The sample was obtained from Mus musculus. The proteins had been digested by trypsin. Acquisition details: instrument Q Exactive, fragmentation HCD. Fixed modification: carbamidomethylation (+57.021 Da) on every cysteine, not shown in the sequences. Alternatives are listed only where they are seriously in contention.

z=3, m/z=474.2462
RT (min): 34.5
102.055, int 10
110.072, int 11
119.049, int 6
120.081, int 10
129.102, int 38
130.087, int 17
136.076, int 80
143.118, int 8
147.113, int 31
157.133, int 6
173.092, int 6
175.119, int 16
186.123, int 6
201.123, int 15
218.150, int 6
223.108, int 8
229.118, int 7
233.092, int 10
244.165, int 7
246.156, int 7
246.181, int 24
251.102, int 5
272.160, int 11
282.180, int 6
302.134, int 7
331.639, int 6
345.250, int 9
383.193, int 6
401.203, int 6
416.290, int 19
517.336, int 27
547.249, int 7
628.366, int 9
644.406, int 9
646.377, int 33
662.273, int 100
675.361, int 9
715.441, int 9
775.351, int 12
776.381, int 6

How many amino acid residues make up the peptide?
Number of residues: 13.

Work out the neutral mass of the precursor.
First m/z − 1.00728, then × 3: 1419.717 Da.

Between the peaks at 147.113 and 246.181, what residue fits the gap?
The observed gap, 99.068, agrees with the residue mass of valine (V), 99.068.

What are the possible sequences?
  TRDSSDIETAVVK (99%)

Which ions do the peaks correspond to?
147.113 y1 +K | 246.181 y2 +V | 345.250 y3 +V | 416.290 y4 +A | 517.336 y5 +T | 646.377 y6 +E | 547.249 b5 | 662.273 b6 +D | 331.639 b6^2+ | 775.351 b7 +I | 129.102 y1-H2O | 130.087 y1-NH3 | 628.366 y6-H2O | 173.092 internal-TA | 201.123 internal-DI-CO | 229.118 internal-DI | 272.160 internal-TAV | 302.134 internal-ETA | 401.203 internal-ETAV | 102.055 immonium E